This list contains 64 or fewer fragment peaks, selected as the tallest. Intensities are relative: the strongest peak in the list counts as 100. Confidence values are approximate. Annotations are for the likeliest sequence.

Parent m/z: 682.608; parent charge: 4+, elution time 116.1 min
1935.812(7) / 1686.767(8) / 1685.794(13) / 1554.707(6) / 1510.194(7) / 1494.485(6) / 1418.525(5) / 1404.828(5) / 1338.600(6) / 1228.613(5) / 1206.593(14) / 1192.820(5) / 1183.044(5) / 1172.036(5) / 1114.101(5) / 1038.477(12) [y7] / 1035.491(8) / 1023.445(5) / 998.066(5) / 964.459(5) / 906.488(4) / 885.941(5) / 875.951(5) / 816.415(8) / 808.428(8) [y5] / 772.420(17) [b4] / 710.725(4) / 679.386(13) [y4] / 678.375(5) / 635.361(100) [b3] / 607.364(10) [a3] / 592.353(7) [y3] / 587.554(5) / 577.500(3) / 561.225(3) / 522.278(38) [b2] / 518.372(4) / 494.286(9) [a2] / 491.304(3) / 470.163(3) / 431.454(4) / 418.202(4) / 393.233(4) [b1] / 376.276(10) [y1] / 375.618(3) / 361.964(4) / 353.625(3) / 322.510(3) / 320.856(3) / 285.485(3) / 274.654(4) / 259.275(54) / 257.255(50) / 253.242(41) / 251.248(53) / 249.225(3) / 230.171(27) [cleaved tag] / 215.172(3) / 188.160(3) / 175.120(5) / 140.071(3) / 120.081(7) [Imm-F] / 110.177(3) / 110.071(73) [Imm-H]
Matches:
1. (tmt)-YELHIAGGFK(tmt)DDDESSEK(tmt) (0.99)
Modified residues: a TMT 6/10/11-plex tag on the N-terminus, a TMT 6/10/11-plex tag on K10 and a TMT 6/10/11-plex tag on K18
Calculated monoisotopic mass: 2726.4008 Da
Share of listed intensity explained: 44%
Cleavages seen: 9 of 17
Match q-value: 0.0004
Protein's organism: Mytilus galloprovincialis
Precursor neutral mass: 2726.403 Da
Residues whose order the peaks leave open: I5-D11, S16-E17

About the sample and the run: The analysed material came from Mytilus galloprovincialis. The sample: run type: fraction series; material: gills; mixed conditions: control, solvent control (acetone) and TDCPP 10 µg/L at 7 and 28 days; extract: high pH reversed-phase peptide fraction; fraction: fraction 3. Cleaved with trypsin. Instrument = LTQ Orbitrap Elite.